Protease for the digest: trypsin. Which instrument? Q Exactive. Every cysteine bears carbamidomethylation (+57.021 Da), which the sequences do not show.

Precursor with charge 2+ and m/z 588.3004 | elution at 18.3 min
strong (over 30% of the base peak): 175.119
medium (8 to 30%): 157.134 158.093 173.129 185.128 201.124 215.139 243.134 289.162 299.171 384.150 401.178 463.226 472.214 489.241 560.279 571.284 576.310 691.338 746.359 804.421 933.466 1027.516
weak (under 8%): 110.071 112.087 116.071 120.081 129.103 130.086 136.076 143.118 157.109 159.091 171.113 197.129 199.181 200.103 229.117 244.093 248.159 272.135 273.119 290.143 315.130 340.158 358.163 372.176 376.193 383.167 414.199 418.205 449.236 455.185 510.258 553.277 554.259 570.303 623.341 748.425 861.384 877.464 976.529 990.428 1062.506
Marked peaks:
- y_1, 175.119
- y_2, 289.162
- y_3, 376.193
- y_4, 463.226
- y_5, 576.310
- y_6, 691.338
- y_7, 804.421
- y_8, 933.466
- y_9, 1062.506
- b_2, 243.134
- b_3, 372.176
- y_1-18, 157.109
- y_1-17, 158.093
- y_2-17, 272.135
- a_2, 215.139
- int(LS-28), 173.129
- int(LS), 201.124
- int(LD), 229.117
- int(ELD), 358.163
- immonium R-17, 112.087
Candidates:
#1 LEELDLSSNR (confidence 0.99)
Modified residues: none
Calculated mass: 1174.5830 Da
Precursor mass error: +2.8 ppm
Bonds covered: 9 of 9
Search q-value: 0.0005
Residues the ladder does not order: none